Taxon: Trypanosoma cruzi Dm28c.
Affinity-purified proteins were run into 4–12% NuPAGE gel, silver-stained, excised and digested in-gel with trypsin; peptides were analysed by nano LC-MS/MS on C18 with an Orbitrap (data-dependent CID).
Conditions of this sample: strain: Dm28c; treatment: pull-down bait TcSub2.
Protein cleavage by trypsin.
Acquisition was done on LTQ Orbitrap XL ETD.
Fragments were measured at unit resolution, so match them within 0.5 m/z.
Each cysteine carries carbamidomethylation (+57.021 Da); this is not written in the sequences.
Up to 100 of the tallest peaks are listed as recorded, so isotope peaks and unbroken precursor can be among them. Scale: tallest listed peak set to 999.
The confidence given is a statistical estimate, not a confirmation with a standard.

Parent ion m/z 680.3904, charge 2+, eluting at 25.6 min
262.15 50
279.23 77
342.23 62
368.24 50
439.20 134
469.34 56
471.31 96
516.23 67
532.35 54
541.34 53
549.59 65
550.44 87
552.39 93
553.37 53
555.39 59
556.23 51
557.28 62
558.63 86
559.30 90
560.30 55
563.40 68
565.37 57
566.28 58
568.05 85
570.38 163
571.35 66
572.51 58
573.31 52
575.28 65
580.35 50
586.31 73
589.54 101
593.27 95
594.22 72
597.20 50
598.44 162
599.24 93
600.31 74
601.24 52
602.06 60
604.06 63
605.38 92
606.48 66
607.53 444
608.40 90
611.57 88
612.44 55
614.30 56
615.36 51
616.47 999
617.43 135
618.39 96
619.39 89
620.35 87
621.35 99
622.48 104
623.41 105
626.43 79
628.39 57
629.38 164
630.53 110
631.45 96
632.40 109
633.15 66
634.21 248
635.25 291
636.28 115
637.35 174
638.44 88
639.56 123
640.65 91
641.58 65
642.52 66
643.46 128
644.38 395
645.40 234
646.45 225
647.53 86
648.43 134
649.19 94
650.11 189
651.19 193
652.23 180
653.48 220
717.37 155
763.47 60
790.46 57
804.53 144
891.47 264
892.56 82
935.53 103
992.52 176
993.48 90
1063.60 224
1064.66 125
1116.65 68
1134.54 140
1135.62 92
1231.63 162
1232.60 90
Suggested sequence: KPAATSSFVARPK, probability 99%
Chemical formula: C61H102N18O17
Monoisotopic mass: 1358.7670 Da
Mass error: -0.6 ppm
Matched intensity: 34%
Backbone bonds with an ion: 9 of 12
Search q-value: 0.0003
Protein: 60S ribosomal protein L7a (TCDM_01690, V5DPU1)
Species: Trypanosoma cruzi
Fragment matches:
* 471.31 = y4
* 570.38 = y5 +V
* 717.37 = y6 +F
* 804.53 = y7 +S
* 891.47 = y8 +S
* 992.52 = y9 +T
* 1063.60 = y10 +A
* 532.35 = y10^2+
* 1134.54 = y11 +A
* 1231.63 = y12 +P
* 616.47 = y12^2+
* 368.24 = b4
* 469.34 = b5 +T
* 556.23 = b6 +S
* 790.46 = b8 +SF
* 552.39 = y5-H2O
* 279.23 = b3-H2O
* 607.53 = b12^2+ or y12-H2O^2+
* 571.35 = y5 M+1
* 892.56 = y8 M+1
* 993.48 = y9 M+1
* 1064.66 = y10 M+1
* 1135.62 = y11 M+1
* 1232.60 = y12 M+1